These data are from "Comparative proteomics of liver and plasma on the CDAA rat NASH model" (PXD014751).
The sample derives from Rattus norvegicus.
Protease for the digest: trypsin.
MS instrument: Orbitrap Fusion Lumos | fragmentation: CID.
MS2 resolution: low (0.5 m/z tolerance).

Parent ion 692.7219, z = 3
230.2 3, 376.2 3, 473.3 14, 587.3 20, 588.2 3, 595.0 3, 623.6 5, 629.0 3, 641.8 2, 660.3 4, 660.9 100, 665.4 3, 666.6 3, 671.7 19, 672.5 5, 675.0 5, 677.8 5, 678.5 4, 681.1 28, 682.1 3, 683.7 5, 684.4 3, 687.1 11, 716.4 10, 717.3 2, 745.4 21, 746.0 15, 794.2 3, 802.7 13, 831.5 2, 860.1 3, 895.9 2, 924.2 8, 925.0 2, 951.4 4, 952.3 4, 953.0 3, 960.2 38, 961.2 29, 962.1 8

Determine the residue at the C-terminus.
Lysine, symbol K.

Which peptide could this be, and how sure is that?
[TMT6plex]-GANDSTLK[TMT6plex]DENPK[TMT6plex], 99%

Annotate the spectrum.
376.2 -> y1, 473.3 -> y2, 716.4 -> y4, 831.5 -> y5, 595.0 -> y6²⁺, 860.1 -> y11²⁺, 623.6 -> b8²⁺, 681.1 -> b9²⁺, 671.7 -> b9-H2O²⁺, 587.3 -> y3 or b4, 745.4 -> y9²⁺ or b10²⁺, 802.7 -> b11²⁺ or y10²⁺, 687.1 -> parent-H2O³⁺, 717.3 -> y4+i

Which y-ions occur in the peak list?
y1, y2, y4, y5, y6 and y11.

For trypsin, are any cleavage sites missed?
It contains 1, located after K8.